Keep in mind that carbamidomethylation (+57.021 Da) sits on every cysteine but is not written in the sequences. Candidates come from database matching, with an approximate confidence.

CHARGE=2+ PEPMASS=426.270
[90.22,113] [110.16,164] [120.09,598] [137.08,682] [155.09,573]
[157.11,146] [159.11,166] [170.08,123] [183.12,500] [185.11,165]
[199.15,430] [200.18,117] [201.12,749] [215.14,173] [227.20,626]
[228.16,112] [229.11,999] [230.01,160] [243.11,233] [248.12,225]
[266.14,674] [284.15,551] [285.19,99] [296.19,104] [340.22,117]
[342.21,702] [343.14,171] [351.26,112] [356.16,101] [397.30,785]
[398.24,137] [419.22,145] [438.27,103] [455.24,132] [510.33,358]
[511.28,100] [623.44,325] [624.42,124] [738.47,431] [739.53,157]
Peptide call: IDILIEK(+8.01)
Posterior probability: 75%
Other contenders: LDLLLEK(+8.01) 25%
Mass alone cannot separate the I and L versions.
Matched peaks, assuming the first: 137.08 = y1-H2O; 155.09 = y1; 201.12 = a2; 229.11 = b2; 284.15 = y2; 342.21 = b3; 397.30 = y3; 398.24 = y3 isotope; 455.24 = b4; 510.33 = y4; 511.28 = y4 isotope; 623.44 = y5; 624.42 = y5 isotope; 738.47 = y6; 739.53 = y6 isotope

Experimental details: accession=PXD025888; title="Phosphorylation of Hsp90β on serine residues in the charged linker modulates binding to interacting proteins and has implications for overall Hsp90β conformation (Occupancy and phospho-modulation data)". In terms of species, the sample is from Homo sapiens. The peptides were measured on Orbitrap Fusion. MS2 resolution: low (0.5 m/z tolerance).